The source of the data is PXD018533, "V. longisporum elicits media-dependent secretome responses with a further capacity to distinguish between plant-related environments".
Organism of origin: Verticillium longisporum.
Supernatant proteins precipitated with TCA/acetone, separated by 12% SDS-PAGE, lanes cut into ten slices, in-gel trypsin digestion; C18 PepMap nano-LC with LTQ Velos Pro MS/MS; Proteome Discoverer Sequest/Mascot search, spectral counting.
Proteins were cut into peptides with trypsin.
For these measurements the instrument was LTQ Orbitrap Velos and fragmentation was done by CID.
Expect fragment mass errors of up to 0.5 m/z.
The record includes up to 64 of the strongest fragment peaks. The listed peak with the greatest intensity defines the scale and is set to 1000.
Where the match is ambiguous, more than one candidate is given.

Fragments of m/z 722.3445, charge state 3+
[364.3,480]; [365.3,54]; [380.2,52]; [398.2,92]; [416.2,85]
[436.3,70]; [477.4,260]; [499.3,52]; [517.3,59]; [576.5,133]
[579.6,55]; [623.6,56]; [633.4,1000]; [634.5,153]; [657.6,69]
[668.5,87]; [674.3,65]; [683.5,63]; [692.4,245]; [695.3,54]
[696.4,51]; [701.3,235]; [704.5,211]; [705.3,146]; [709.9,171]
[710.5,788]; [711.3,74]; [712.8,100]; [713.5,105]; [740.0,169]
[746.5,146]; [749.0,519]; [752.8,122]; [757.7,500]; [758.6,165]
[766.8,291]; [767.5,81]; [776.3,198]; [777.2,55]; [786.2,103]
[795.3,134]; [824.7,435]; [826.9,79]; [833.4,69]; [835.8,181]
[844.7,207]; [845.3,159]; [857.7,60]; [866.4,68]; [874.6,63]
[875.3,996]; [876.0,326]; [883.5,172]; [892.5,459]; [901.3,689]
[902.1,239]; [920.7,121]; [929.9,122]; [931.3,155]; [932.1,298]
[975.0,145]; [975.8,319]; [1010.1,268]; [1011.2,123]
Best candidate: GSASITPHDQ(deam)YSSSIGVLGC(cam)K
Assignment confidence: 0.95
Modifications: deamidation on Q10 and carbamidomethylation on C20
Theoretical neutral mass: 2164.0106 Da
Explained intensity: 55%
Bonds covered: 14 of 20
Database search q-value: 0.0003
Neutral mass: 2164.012 Da
Order taken from the database: G1-A3, P7-D9, Q10-S12
Identified fragments:
m/z 364.3: y3
m/z 477.4: y4
m/z 576.5: y5
m/z 633.4: y6
m/z 746.5: y7
m/z 833.4: y8
m/z 920.7: y9
m/z 824.7: y15++
m/z 875.3: y16++
m/z 932.1: y17++
m/z 975.8: y18++
m/z 416.2: b5
m/z 517.3: b6
m/z 866.4: b9
m/z 623.6: b12++
m/z 710.5: b14++
m/z 845.3: b17++
m/z 901.3: b18++
m/z 929.9: b19++
m/z 1010.1: b20++
m/z 398.2: b5-H2O
m/z 499.3: b6-H2O
m/z 892.5: b18-H2O++
m/z 365.3: y3 isotope
m/z 634.5: y6 isotope